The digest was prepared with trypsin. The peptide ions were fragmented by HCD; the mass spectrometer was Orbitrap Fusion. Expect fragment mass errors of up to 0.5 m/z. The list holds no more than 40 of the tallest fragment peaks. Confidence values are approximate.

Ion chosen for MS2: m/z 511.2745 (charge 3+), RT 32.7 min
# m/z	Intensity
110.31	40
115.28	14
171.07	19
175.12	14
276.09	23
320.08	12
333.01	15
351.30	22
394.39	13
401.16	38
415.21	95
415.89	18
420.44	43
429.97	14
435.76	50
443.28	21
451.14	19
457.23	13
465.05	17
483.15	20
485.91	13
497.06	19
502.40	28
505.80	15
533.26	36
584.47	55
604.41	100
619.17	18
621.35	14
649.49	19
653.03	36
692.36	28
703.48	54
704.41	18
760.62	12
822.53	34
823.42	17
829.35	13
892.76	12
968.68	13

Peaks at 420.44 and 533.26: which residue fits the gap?
Delta = 112.82; match: leucine or isoleucine (L/I) (residue mass 113.08).

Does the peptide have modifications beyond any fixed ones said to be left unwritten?
Yes. On the peptide: carbamylation on the N-terminus.

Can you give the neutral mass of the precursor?
Computed: 1530.802 Da. Method: (m/z − 1.00728) × 3.

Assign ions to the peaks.
175.12 is y1 +R, 276.09 is y2 +T, 333.01 is y3 +G, 420.44 is y4 +S, 533.26 is y5 +L, 604.41 is y6 +A, 703.48 is y7 +V, 968.68 is y10 +GAH, 584.47 is y12^2+ +AQ, 653.03 is y13^2+ +H, 435.76 is y13^3+, 621.35 is b6, 692.36 is b7 +A, 829.35 is b8 +H, 415.21 is b8^2+, 465.05 is b9^2+ +V, 110.31 is Imm-H, 704.41 is y7 13C

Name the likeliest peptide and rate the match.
{"[Carbamyl]-ALHAQGAHVALSGTR": 0.85}

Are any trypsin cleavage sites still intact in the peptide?
Missed sites: 0.

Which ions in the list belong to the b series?
b6, b7, b8 and b9.

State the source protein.
3-oxoacyl-[acyl-carrier-protein] reductase (fabG, A0A1P8QKX0), residues 25 to 39.